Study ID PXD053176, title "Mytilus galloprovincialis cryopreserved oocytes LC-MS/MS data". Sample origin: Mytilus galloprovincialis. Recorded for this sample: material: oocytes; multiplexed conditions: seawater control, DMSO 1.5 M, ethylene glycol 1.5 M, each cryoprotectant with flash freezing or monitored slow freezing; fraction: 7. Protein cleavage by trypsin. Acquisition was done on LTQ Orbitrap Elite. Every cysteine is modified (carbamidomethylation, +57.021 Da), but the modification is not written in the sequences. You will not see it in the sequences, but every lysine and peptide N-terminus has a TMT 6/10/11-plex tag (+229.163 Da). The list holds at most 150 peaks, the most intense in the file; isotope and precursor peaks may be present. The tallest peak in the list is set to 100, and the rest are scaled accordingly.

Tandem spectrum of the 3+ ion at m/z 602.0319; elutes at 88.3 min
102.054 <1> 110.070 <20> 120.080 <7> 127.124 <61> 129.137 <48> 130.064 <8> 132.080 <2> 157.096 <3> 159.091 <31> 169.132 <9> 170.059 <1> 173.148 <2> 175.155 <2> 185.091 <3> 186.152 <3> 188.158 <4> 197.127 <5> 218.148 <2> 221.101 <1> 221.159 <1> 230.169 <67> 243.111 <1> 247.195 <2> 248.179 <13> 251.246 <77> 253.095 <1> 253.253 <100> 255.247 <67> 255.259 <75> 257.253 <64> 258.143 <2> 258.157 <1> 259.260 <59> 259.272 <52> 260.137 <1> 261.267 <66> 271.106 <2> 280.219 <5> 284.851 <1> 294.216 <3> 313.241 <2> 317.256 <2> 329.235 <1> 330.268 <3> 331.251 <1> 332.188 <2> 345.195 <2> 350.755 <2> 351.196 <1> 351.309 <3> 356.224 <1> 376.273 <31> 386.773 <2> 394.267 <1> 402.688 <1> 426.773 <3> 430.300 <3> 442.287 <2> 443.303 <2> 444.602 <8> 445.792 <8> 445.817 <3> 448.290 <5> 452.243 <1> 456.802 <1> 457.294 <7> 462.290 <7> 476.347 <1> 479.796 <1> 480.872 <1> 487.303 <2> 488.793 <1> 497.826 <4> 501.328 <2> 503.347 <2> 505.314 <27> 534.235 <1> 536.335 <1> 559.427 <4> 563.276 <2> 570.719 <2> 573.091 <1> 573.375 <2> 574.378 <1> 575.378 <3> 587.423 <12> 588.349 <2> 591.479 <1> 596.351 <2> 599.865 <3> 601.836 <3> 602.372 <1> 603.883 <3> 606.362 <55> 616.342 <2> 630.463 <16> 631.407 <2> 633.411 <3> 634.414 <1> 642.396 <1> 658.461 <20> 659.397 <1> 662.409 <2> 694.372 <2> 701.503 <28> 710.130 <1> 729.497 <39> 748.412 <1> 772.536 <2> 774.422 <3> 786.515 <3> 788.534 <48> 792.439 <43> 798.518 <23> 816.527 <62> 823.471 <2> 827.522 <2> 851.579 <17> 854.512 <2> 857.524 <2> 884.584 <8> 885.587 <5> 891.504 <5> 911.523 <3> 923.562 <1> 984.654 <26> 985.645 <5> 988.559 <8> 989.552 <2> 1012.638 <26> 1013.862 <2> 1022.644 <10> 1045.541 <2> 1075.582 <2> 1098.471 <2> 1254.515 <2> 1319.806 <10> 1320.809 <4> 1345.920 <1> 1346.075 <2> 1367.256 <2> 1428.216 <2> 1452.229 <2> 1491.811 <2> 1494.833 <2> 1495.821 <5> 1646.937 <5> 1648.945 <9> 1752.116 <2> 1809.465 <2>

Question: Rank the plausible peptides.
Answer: KAASPVWTEK (99%)

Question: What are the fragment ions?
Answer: 376.273 y1, 505.314 y2, 606.362 y3, 792.439 y4, 891.504 y5, 988.559 y6, 1075.582 y7, 587.423 b1, 294.216 b1^2, 658.461 b2, 729.497 b3, 816.527 b4, 457.294 b5^2, 1012.638 b6, 599.865 b7^2, 487.303 y2-18, 588.349 y3-18, 774.422 y4-18, 798.518 b4-18, 448.290 b5-18^2, 497.826 b6-18^2, 559.427 a1, 630.463 a2, 701.503 a3, 788.534 a4, 984.654 a6, 596.351 precursor-17^3, 102.054 E immonium, 159.091 W immonium, 230.169 tag ion, 127.124 tag reporter, 129.137 tag reporter

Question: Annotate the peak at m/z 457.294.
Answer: m/z 457.294 is due to b5^2, that is, the first 5 residues (KAASP), charge 2+.

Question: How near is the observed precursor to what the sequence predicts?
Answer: Calculated m/z 602.0360 implies an error of -6.9 ppm.

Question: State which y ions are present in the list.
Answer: y1, y2, y3, y4, y5, y6 and y7.

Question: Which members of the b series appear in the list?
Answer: b1, b2, b3, b4, b5, b6 and b7.